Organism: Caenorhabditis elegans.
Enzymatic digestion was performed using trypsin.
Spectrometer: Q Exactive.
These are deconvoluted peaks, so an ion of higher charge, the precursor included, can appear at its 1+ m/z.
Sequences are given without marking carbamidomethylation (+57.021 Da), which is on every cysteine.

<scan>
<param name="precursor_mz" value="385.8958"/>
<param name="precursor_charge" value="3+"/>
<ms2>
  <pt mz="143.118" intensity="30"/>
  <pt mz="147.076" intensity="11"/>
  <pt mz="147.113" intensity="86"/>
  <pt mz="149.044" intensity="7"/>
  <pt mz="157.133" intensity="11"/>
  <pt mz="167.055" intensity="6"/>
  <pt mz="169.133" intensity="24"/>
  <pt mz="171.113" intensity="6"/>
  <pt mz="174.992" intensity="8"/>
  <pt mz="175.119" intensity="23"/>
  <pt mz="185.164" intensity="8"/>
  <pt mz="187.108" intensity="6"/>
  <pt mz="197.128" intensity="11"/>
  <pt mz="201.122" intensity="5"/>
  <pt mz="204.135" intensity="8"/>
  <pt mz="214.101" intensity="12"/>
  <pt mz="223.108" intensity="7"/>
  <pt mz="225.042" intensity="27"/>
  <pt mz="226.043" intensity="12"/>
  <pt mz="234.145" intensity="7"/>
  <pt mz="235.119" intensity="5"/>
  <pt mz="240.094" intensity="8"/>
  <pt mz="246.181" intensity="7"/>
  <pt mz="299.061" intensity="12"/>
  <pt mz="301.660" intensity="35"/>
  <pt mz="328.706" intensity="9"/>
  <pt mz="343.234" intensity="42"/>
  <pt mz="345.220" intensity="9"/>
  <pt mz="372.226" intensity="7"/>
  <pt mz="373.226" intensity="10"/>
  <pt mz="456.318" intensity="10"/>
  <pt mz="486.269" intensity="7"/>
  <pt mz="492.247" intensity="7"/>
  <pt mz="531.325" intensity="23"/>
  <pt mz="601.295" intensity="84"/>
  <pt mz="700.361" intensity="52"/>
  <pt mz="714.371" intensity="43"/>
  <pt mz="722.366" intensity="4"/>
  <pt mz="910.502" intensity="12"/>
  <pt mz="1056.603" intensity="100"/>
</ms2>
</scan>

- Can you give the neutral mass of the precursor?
  The calculation (m/z − 1.00728) × 3 returns 1154.666 Da.

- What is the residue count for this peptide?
  It has 10 residues.

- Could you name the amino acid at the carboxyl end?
  That is lysine (K).

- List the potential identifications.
  - VSRIEDIPVK, probability 99%

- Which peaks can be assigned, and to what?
  y1 = 147.113 | b2 = 187.108 | y2 = 246.181 | y3 = 343.234 | y4 = 456.318 | internal SRIE = 486.269 | b6 = 700.361 | b8 = 910.502 | y9 = 1056.603

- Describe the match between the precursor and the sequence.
  Theory gives m/z 385.8959; the error is then -0.3 ppm.

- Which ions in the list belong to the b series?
  b2, b6 and b8.

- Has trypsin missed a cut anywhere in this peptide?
  1, located after R3.